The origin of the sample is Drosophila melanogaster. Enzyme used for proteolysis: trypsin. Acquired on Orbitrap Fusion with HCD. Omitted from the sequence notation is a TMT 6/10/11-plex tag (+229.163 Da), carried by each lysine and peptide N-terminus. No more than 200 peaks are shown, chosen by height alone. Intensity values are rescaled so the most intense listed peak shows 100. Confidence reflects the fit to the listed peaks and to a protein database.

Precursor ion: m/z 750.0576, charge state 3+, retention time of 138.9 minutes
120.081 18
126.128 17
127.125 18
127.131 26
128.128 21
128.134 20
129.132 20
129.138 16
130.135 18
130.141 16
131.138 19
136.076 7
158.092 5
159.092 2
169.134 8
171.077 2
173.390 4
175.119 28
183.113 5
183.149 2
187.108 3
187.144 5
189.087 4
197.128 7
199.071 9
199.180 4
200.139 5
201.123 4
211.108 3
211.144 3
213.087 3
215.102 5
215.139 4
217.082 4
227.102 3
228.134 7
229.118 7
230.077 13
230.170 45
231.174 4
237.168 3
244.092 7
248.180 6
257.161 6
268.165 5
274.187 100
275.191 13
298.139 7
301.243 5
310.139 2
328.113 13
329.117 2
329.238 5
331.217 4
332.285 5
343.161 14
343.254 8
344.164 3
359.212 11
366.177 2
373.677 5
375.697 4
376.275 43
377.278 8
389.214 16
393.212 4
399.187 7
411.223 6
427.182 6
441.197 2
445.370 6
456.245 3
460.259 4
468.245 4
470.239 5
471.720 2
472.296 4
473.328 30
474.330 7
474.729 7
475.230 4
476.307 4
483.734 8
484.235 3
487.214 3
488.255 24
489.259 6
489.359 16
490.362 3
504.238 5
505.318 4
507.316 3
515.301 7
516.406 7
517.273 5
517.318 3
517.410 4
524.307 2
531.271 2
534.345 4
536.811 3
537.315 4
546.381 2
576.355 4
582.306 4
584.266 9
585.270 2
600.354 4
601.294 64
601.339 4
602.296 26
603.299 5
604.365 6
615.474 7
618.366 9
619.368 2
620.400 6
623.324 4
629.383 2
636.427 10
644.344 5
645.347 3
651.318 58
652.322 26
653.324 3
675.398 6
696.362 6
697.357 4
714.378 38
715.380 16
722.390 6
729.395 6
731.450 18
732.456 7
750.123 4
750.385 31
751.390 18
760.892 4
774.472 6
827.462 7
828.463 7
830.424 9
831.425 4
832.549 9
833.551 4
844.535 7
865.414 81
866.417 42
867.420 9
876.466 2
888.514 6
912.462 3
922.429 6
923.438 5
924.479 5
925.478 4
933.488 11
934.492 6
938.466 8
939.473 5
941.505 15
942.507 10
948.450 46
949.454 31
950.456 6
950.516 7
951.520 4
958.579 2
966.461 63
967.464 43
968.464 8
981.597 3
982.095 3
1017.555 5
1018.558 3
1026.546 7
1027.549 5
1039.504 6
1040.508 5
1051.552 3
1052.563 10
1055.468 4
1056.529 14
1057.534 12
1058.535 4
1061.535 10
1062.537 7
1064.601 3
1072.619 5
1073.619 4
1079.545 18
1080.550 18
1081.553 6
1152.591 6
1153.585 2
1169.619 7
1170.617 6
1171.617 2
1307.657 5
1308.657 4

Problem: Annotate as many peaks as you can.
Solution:
175.119  y1
274.187  y2
389.214  y3
504.238  y4
601.294  y5
714.378  y6
827.462  y7
941.505  y8
1056.529  y9
1169.619  y10
359.212  b1
488.255  b2
651.318  b3
865.414  b5
966.461  b6
1079.545  b7
1307.657  b9
158.092  y1-NH3
257.161  y2-NH3
487.214  y4-NH3
584.266  y5-NH3
696.362  y6-H2O
924.479  y8-NH3
1039.504  y9-NH3
1152.591  y10-NH3
948.450  b6-H2O
1061.535  b7-H2O
331.217  a1
460.259  a2
623.324  a3
938.466  a6
1051.552  a7
183.149  internal LP-CO
187.108  internal VD-CO
187.144  internal TI-CO
189.087  internal DT-CO
197.128  internal TI-H2O
199.071  internal DT-H2O
200.139  internal NL-CO
201.123  internal LD-CO
211.144  internal LP
213.087  internal PD
215.102  internal VD
215.139  internal TI
217.082  internal DT
228.134  internal NL
229.118  internal LD
230.077  internal DN
328.113  internal PDD
343.161  internal LDN
427.182  internal PDDV
441.197  internal LPDD
456.245  internal ILDN
136.076  Y immonium
230.170  whole tag
126.128  reporter ion
127.125  reporter ion
127.131  reporter ion
128.128  reporter ion
128.134  reporter ion
129.132  reporter ion
129.138  reporter ion
130.135  reporter ion
130.141  reporter ion
131.138  reporter ion
231.174  whole tag 13C
275.191  y2 13C
329.117  internal PDD 13C
344.164  internal LDN 13C
489.259  b2 13C
585.270  y5-NH3 13C
602.296  y5 13C
603.299  y5 13C2
652.322  b3 13C
653.324  b3 13C2
715.380  y6 13C
828.463  y7 13C
866.417  b5 13C
867.420  b5 13C2
925.478  y8-NH3 13C
939.473  a6 13C
942.507  y8 13C
949.454  b6-H2O 13C
950.456  b6-H2O 13C2
967.464  b6 13C
968.464  b6 13C2
1040.508  y9-NH3 13C
1057.534  y9 13C
1058.535  y9 13C2
1062.537  b7-H2O 13C
1080.550  b7 13C
1081.553  b7 13C2
1153.585  y10-NH3 13C
1170.617  y10 13C
1171.617  y10 13C2
1308.657  b9 13C

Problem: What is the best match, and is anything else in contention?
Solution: EEYVDTILDNLLPDDVR (0.99)

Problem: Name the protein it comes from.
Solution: Tubulin tyrosine ligase-like 4B, isoform B (TTLL4B, Q9VQV6), residues 844 to 860.